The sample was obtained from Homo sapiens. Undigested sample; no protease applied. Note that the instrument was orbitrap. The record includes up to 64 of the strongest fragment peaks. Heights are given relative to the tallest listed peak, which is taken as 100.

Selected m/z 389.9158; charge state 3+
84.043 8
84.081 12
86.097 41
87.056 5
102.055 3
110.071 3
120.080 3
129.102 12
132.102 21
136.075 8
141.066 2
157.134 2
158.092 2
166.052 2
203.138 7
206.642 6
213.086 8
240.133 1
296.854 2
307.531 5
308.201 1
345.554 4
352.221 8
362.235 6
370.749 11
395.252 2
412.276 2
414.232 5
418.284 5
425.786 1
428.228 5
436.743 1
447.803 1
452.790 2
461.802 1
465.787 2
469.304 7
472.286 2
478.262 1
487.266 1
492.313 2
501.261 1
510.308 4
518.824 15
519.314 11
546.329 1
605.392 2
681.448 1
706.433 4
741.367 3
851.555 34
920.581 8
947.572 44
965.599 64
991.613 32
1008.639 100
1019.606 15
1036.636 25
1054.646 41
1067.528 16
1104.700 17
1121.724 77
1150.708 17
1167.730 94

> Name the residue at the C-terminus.
L/I = leucine or isoleucine.

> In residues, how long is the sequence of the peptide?
10 amino acid residues.

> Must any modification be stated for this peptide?
Nope.

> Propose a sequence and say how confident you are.
RVRPLTKNAL (99%)

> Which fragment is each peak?
mz,ion
84.081,immonium K-NH3
86.097,immonium L/I
87.056,immonium N
120.080,b(2)-NH3²⁺
132.102,y(1)
203.138,y(2)
206.642,b(3)²⁺
362.235,b(6)²⁺
395.252,b(3)-NH3
412.276,b(3)
510.308,b(9)-NH3²⁺
518.824,b(9)²⁺
546.329,y(5)
605.392,b(5)-NH3
706.433,b(6)-NH3
851.555,b(7)
965.599,b(8)
1008.639,a(9)
1019.606,b(9)-NH3
1036.636,b(9)
1167.730,p

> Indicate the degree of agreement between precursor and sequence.
The m/z should be 389.9155 in theory, so the error is +0.7 ppm.

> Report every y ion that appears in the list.
y1, y2 and y5.

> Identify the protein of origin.
Phosphorylase b kinase gamma catalytic chain, liver/testis isoform (PHKG2, P15735), residues 327 to 336.